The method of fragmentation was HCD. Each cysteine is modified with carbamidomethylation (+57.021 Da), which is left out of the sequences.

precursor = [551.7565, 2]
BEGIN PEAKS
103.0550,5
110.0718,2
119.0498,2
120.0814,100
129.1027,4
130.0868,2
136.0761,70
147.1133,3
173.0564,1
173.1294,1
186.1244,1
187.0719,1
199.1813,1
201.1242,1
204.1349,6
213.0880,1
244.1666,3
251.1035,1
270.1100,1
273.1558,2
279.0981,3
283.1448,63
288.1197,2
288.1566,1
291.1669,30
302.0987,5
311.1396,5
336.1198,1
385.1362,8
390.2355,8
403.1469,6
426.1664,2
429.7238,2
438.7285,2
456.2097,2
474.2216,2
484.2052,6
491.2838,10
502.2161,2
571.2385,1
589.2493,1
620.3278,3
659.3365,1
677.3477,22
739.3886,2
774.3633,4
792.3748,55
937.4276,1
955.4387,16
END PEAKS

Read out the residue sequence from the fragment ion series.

Converting the precursor at m/z 551.7565 (2+) to neutral mass gives 1101.498 Da.

y ions: C-terminus first, starting mass water plus a proton (19.018):
y1 147.1133: +128.0955 = K
y2 204.1349: +57.0216 = G
y3 291.1669: +87.0320 = S
y4 390.2355: +99.0686 = V
y5 491.2838: +101.0483 = T
y6 620.3278: +129.0440 = E
y7 677.3477: +57.0199 = G
y8 792.3748: +115.0271 = D
y9 955.4387: +163.0639 = Y
Last y ion to MH+: 147.07 = F

Series: b; read from: N-terminus; start: a proton (1.007):
b2 311.1396: +310.1323 = a gap that fits F + Y (order open)
b3 426.1664: +115.0268 = D

The peptide that matches is FYDGETVSGK, with a calculated mass of 1101.498 Da.

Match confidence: secure
Interpreted peaks:
* 147.1133 = y1
* 204.1349 = y2
* 291.1669 = y3
* 390.2355 = y4
* 491.2838 = y5
* 620.3278 = y6
* 677.3477 = y7
* 792.3748 = y8
* 955.4387 = y9
* 311.1396 = b2
* 426.1664 = b3
* 129.1027 = y1-H2O
* 130.0868 = y1-NH3
* 186.1244 = y2-H2O
* 273.1558 = y3-H2O
* 659.3365 = y7-H2O
* 774.3633 = y8-H2O
* 937.4276 = y9-H2O
* 283.1448 = a2
* 173.0564 = int DG
* 173.1294 = int TV-CO
* 187.0719 = int GE
* 201.1242 = int TV
* 251.1035 = int YD-CO
* 270.1100 = int GET-H2O
* 279.0981 = int YD
* 288.1197 = int GET
* 288.1566 = int TVS
* 302.0987 = int DGE
* 336.1198 = int YDG
* 403.1469 = int DGET
* 120.0814 = F immonium
* 136.0761 = Y immonium